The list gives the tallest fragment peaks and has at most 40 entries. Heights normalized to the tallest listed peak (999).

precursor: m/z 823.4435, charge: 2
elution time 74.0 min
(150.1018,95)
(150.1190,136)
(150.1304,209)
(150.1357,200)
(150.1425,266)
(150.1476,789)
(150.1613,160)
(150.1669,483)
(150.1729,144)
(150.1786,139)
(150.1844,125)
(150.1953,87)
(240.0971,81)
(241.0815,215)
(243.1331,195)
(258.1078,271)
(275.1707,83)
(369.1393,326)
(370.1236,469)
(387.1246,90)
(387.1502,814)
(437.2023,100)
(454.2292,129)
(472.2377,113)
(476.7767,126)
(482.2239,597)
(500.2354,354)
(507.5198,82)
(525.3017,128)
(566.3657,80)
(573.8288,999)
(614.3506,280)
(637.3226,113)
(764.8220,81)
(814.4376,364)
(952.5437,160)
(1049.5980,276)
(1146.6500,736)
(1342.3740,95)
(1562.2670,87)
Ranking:
- QEELPPPQLPLEQK (0.99)
Theoretical neutral mass: 1644.8723 Da
Mass error: +0.1 ppm
Bonds covered: 7 of 13
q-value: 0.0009
Source protein: Extracellular matrix protein 1 (ECM1, F6QYS3)
Peptide ends: one end was not made by the enzyme
Order taken from the database: Q1-E2, P7-L9, P10-E12, Q13-K14
Peaks accounted for:
275.17 → y2
614.35 → y5
952.54 → y8
476.78 → y8(2+)
1049.60 → y9
525.30 → y9(2+)
1146.65 → y10
573.83 → y10(2+)
258.11 → b2
387.15 → b3
500.24 → b4
240.10 → b2-H2O
241.08 → b2-NH3
369.14 → b3-H2O
370.12 → b3-NH3
482.22 → b4-H2O
472.24 → a4
814.44 → p-H2O(2+)
243.13 → int(EL)

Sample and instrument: In terms of species, the sample is from Equus caballus. Conditions of this sample: material: pregnant mare serum gonadotropin product; product: company C. Protease used: trypsin. The instrument in this experiment was Q Exactive.